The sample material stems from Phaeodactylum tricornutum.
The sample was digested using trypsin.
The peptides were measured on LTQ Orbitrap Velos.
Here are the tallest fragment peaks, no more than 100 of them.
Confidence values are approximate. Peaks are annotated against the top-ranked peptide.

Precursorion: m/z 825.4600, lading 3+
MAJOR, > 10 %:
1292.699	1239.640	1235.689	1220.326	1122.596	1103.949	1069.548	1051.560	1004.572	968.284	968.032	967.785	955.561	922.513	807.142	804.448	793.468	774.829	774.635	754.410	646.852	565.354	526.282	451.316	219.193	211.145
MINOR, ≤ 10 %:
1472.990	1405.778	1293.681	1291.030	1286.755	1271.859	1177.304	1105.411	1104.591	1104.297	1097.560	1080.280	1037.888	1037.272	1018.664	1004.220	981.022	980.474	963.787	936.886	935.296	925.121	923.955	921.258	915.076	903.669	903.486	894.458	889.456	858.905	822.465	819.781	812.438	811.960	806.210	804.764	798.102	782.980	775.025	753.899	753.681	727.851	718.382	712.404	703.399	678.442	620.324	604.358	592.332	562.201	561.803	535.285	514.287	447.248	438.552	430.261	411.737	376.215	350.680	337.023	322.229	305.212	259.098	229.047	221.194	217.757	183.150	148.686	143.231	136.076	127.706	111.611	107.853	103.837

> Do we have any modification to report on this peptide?
Yep: an iTRAQ 8-plex tag on the N-terminus, oxidation on M11 and an iTRAQ 8-plex tag on K16.

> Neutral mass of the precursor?
Computed: 2473.358 Da. Method: (m/z − 1.00728) × 3.

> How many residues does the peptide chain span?
It contains 16 residues.

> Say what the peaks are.
ion	m/z
b5	922.513
b8	1235.689
b4	793.468
b7	1122.596
y1	451.316
b2	565.354
b9	1292.699
y6-H2O++	526.282
y6	1069.548
y8	1239.640
b6	1051.560
intact tag	305.212
b10	1405.778
b7-H2O	1104.591
y3	678.442
y8++	620.324
y10-H2O++	703.399
precursor-NH3+++	819.781
y10++	712.404
y6++	535.285
y13-NH3++	889.456

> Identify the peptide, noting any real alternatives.
(+304.21)-IFDIEEAIGLM(+15.99)EDLNK(+304.21)
Probability correct: 90%
Also possible: none close